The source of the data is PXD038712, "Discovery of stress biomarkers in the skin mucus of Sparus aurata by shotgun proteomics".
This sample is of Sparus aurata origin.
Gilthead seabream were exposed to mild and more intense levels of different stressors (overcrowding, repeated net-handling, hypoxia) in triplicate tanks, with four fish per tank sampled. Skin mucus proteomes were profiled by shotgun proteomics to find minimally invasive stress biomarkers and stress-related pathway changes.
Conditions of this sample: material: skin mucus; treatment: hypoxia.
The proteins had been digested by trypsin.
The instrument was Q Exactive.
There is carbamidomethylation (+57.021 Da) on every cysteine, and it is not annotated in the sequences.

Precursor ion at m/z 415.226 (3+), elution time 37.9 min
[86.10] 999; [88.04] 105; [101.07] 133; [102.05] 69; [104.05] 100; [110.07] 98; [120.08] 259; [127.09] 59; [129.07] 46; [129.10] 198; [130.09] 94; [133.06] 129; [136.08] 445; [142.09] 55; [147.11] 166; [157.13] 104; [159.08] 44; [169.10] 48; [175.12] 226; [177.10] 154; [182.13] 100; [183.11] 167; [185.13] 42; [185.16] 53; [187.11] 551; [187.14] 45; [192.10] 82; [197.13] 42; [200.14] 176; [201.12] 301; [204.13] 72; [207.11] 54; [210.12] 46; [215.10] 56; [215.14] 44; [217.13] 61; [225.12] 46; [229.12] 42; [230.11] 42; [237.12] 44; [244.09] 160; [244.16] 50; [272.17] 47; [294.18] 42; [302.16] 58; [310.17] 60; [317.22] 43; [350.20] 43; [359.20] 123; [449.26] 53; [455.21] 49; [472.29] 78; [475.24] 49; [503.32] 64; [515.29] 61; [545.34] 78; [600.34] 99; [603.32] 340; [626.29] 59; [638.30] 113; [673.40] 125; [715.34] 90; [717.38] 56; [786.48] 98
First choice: DVDQLQEIKR 99%
Modified residues: none
Theoretical neutral mass: 1242.6568 Da
Intensity explained: 36%
Backbone bonds with an ion: 5 of 9
Organism: Sparus aurata
Observed mass: 1242.656 Da
Residues the ladder does not order: D1-V2, D3-Q4, E7-K9
Annotation: 86.10 -> imm(L/I); 88.04 -> a1; 101.07 -> imm(Q); 102.05 -> imm(E); 175.12 -> y1; 187.11 -> a2; 200.14 -> y3-NH3^2+; 215.10 -> b2; 449.26 -> y7-NH3^2+; 515.29 -> y8^2+; 545.34 -> y4; 673.40 -> y5; 786.48 -> y6